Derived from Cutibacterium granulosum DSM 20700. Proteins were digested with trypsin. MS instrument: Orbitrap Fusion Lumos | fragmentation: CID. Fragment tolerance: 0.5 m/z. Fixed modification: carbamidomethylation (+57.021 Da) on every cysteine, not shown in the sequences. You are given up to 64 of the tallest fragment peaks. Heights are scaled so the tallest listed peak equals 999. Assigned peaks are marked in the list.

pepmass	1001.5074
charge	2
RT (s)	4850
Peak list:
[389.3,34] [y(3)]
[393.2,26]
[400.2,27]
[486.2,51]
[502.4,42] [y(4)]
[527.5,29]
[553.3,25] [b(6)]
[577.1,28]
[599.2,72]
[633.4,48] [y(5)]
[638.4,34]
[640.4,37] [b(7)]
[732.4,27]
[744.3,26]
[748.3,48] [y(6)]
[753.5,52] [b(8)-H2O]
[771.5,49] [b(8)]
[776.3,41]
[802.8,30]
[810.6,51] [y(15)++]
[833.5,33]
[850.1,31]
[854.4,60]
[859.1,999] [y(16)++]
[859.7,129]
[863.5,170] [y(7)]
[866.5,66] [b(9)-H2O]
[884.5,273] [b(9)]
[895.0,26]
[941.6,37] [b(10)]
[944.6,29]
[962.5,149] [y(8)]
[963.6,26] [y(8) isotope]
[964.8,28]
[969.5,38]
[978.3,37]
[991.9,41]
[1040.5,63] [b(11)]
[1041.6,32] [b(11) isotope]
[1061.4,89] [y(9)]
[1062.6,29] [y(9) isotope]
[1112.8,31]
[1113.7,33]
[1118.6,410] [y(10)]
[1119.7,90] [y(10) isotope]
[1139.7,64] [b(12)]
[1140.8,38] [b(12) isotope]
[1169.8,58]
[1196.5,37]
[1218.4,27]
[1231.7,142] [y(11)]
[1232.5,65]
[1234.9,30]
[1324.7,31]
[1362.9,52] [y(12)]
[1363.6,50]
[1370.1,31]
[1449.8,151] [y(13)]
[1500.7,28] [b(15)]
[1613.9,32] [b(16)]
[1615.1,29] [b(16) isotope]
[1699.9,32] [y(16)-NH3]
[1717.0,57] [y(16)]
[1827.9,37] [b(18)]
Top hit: N(deam)GIPGLSMIGVVDDMIVDR
Confidence in the match: firm, 98%
Next best: none close
Modifications: deamidation on N1
Calculated monoisotopic mass: 2000.9911 Da
Precursor error: +4.6 ppm
Share of listed intensity explained: 74%
Bonds covered: 14 of 18
Protein: UDP-N-acetylmuramoylalanine--D-glutamate ligase (murD, A0A9X5LUX9)
Position in protein: 269-287
Protein's organism: Cutibacterium granulosum
Measured neutral mass: 2001.000 Da
Order not fixed by the main ion series: N1-I3, G5-L6, V17-D18